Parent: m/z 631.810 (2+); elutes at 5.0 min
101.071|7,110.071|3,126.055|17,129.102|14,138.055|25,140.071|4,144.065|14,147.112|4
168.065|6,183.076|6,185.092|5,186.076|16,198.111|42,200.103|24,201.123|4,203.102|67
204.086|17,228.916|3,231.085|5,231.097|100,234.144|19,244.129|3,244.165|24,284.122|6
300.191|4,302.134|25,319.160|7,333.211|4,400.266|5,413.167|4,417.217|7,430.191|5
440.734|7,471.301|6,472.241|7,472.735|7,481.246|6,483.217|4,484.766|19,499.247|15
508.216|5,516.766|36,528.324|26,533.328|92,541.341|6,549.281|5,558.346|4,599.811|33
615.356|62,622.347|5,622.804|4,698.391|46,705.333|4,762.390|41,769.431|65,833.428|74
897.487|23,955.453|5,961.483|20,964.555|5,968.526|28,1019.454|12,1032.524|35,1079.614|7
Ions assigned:
mz,ion
101.071,immonium Q
129.102,y1-18
147.112,y1
200.103,int AQ
203.102,a2
231.097,b2
244.165,y2
284.122,b3-18
302.134,b3
400.266,y3
413.167,b4-17
417.217,y8^2
430.191,b4
471.301,y4
472.241,y9-18^2
472.735,y9-17^2
481.246,y9^2
483.217,b5-18
484.766,y10-64^2
516.766,y10^2
528.324,y5
599.811,precursor-64^2
615.356,y6
622.804,precursor-18^2
698.391,y7-64
762.390,y7
769.431,y8-64
833.428,y8
897.487,y9-64
955.453,b10-64
961.483,y9
968.526,y10-64
1019.454,b10
1032.524,y10
Top candidate: TEAQAM(+15.99)SGARPK
Match confidence: 99%
Mods: oxidation on M6 | Theoretical neutral mass: 1261.6085 Da | Explained intensity: 70% | Cleavages seen: 10 of 11 | Source protein: G-protein coupled receptor-associated sorting protein 2 (GPRASP2, Q96D09) | Location: 64-75 | Precursor neutral mass: 1261.605 Da | Order not fixed by the main ion series: T1-E2

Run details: Sample source (organism): Homo sapiens. The sample: strain: HEK293; material: cells; extract: total proteome; method: SILAC labelling; fraction: 02. Digestion enzyme: trypsin. Note that fragmentation was by HCD.